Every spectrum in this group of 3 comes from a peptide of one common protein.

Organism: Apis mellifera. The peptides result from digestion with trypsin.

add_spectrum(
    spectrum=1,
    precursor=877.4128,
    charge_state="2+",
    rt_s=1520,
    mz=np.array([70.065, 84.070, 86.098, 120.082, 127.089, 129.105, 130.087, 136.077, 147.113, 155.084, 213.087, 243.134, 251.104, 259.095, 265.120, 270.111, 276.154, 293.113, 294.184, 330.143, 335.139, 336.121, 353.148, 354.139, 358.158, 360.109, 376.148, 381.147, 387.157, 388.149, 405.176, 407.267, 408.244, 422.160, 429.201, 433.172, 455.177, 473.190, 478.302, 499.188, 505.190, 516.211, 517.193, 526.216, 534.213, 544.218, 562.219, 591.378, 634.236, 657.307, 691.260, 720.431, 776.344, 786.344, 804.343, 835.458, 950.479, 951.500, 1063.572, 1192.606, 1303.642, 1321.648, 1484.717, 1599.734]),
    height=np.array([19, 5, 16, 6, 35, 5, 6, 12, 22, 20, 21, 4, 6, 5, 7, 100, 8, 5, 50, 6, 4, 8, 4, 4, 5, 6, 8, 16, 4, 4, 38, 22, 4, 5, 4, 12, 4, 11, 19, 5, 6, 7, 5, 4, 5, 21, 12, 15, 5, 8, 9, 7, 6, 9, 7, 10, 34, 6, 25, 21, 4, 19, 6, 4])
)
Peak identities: imm(P) 70.07, imm(L/I) 86.10, imm(F) 120.08, a2 127.09, y1-H2O 129.11, y1-NH3 130.09, imm(Y) 136.08, y1 147.11, b2 155.08, internal PD 213.09, internal EI 243.13, internal EE 259.10, internal YE-CO 265.12, b3 270.11, internal YE 293.11, y2 294.18, internal EID 358.16, internal DDE 360.11, internal PDY 376.15, a4 405.18, y3 407.27, internal YEE 422.16, internal DELA 429.20, b4 433.17, internal EIDD 473.19, y4 478.30, internal PDYE 505.19, a5 534.21, b5 562.22, y5 591.38, internal PDYEE 634.24, b6 691.26, y6 720.43, a7 776.34, b7-H2O 786.34, b7 804.34, y7 835.46, y8 950.48, y9 1063.57, y10 1192.61, y11-H2O 1303.64, y11 1321.65, y12 1484.72, y13 1599.73
Ranked matches:
1) GPDYEEIDDELAIFK [0.99]

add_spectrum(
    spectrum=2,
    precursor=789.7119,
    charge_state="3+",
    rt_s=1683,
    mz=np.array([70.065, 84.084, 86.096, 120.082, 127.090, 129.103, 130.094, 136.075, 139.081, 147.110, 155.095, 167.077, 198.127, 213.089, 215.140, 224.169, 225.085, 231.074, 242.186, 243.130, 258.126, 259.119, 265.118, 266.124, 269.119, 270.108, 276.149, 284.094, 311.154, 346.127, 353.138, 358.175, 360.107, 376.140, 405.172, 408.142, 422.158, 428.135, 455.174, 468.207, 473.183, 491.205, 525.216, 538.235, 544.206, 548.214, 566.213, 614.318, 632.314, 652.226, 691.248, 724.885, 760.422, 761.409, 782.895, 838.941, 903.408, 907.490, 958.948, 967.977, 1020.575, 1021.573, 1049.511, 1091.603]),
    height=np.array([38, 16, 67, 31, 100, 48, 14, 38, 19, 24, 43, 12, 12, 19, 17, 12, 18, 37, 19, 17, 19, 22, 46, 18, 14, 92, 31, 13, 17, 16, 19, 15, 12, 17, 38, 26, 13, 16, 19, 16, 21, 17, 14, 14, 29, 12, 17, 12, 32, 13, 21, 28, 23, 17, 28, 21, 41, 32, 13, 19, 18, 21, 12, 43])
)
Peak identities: imm(P) 70.07, imm(L/I) 86.10, imm(F) 120.08, a2 127.09, y1-H2O 129.10, imm(Y) 136.08, y1 147.11, internal PD 213.09, internal EI-CO 215.14, internal EI 243.13, y2-NH3 259.12, b3 270.11, y2 276.15, internal DDE 360.11, internal DYE 408.14, internal YEE 422.16, internal EIDD 473.18, b5-H2O 544.21, y5-H2O 614.32, y5 632.31, b6 691.25, y12^2+ 724.89, y6 760.42, y14^2+ 838.94, y7 907.49, y16-H2O^2+ 958.95, y16^2+ 967.98, y8 1020.58, y8 13C 1021.57, y17^2+ 1049.51, y9 1091.60
Ranked matches:
1) GPDYEEIDDELAIFKEQVEK [0.99]

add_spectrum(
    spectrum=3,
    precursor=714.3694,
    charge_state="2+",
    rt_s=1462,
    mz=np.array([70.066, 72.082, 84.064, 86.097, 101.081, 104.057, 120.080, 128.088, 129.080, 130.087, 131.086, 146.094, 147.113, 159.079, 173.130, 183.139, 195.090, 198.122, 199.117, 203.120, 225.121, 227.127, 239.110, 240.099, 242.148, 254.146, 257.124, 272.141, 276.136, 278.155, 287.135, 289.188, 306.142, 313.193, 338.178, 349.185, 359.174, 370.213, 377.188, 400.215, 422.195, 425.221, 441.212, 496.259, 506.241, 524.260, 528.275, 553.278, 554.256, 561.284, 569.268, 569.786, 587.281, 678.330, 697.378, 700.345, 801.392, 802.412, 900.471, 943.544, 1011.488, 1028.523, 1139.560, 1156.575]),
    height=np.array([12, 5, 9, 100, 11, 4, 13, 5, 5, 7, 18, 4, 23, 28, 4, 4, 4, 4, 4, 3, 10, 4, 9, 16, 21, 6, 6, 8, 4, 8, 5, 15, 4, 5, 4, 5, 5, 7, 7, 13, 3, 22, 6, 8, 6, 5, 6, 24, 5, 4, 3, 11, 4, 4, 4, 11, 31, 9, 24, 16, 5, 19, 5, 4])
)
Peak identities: imm(V) 72.08, imm(L/I) 86.10, imm(F) 120.08, y1-NH3 130.09, y1 147.11, b2 159.08, internal LQ 242.15, b3-H2O 254.15, internal QQ 257.12, internal FGA 276.14, y2 278.16, internal TFG 306.14, internal LQQ 370.21, b4 400.22, y3 425.22, y4 496.26, y9-NH3^2+ 506.24, b5 528.28, y5 553.28, y10-H2O^2+ 569.79, y6 700.35, y7 801.39, y8 900.47, y9-NH3 1011.49, y9 1028.52, y10-NH3 1139.56, y10 1156.58
Ranked matches:
1) SALQQVTFGAFMK [0.99]

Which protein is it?
Facilitated trehalose transporter Tret1 isoform X2 (551957, A0A7M7LMX7).

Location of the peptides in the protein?
GPDYEEIDDELAIFK (215-229), GPDYEEIDDELAIFKEQVEK (215-234), SALQQVTFGAFMK (235-247).

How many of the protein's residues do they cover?
The coverage comes to 33 of 462 residues, or 7%.